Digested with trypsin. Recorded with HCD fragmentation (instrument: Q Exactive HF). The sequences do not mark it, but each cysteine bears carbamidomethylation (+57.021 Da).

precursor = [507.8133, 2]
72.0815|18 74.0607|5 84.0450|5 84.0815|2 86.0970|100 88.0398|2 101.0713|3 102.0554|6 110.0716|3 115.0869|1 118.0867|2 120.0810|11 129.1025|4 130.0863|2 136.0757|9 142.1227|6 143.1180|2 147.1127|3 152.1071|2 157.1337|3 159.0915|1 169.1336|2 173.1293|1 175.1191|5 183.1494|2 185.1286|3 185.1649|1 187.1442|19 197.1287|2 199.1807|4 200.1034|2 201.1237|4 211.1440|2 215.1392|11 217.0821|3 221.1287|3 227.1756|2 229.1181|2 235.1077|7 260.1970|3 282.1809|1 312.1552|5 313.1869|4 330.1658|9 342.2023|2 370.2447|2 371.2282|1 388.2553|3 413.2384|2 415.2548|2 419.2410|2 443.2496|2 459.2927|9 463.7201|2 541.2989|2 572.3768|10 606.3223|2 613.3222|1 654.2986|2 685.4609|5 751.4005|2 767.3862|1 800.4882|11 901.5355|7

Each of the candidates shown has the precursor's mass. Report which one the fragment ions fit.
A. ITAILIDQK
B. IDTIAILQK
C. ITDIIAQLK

C
b and y ions matched to peaks: 4 for A, 8 for B and 11 for C.

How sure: 99%
Ion assignments: 74.0607 imm. T, 84.0450 imm. Q-NH3, 84.0815 imm. K-NH3, 86.0970 imm. L/I, 88.0398 imm. D, 101.0713 imm. Q, 129.1025 y1-H2O, 130.0863 y1-NH3, 147.1127 y1, 157.1337 internal-IA-CO, 185.1286 internal-IA, 187.1442 a2, 197.1287 b2-H2O, 199.1807 internal-II-CO, 200.1034 internal-AQ, 201.1237 internal-DI-CO, 215.1392 b2, 217.0821 internal-TD, 227.1756 internal-II, 229.1181 internal-DI, 260.1970 y2, 312.1552 b3-H2O, 313.1869 internal-IAQ, 330.1658 b3, 342.2023 internal-DII, 370.2447 y3-H2O, 371.2282 y3-NH3, 388.2553 y3, 413.2384 internal-DIIA, 415.2548 a4, 443.2496 b4, 459.2927 y4, 572.3768 y5, 685.4609 y6, 800.4882 y7, 901.5355 y8